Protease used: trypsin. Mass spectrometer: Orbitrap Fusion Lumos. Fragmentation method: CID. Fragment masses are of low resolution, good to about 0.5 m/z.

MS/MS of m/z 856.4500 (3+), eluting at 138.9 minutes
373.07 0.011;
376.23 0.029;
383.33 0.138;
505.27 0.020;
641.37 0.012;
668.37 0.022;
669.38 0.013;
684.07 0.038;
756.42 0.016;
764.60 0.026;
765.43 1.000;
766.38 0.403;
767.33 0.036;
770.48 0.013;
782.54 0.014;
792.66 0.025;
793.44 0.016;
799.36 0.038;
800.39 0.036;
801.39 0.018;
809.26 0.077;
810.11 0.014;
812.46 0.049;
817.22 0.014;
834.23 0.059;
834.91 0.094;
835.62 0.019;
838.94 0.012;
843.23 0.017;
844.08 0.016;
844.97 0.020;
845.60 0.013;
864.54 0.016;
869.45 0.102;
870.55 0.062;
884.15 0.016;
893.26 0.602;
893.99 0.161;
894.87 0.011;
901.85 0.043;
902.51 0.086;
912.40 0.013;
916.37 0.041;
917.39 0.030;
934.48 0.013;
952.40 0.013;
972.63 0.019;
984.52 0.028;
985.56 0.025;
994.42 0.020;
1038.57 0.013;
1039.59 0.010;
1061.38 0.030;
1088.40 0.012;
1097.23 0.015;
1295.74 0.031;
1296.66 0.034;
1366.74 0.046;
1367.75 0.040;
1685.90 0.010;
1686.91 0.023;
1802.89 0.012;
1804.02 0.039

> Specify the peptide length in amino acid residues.
Residues: 21.

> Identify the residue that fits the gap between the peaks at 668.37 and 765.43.
Delta = 97.06; match: proline (P) (residue mass 97.05).

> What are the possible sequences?
LVVDLTDIDPDVAYSSVPYEK(tmt) (0.99)

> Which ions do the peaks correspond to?
y4 at 765.43; b17-H2O 2+ at 893.26; y4 iso1 at 766.38; y4 2+ at 383.33; b8 at 869.45; b15 2+ at 809.26; b8 iso1 at 870.55; b13 at 1366.74; b17 2+ at 901.85; b13 iso1 at 1367.75; b13 2+ at 684.07; b12 at 1295.74; y1 at 376.23; b9 at 984.52; y12 2+ at 792.66; y3 at 668.37; b17 at 1802.89

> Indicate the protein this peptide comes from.
Leukotriene A-4 hydrolase (LTA4H, P09960), residues 366 to 386.

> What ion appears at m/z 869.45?
m/z 869.45 is identified as b8, representing the first 8 residues (LVVDLTDI), charge 1+.

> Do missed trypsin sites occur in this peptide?
No site was missed.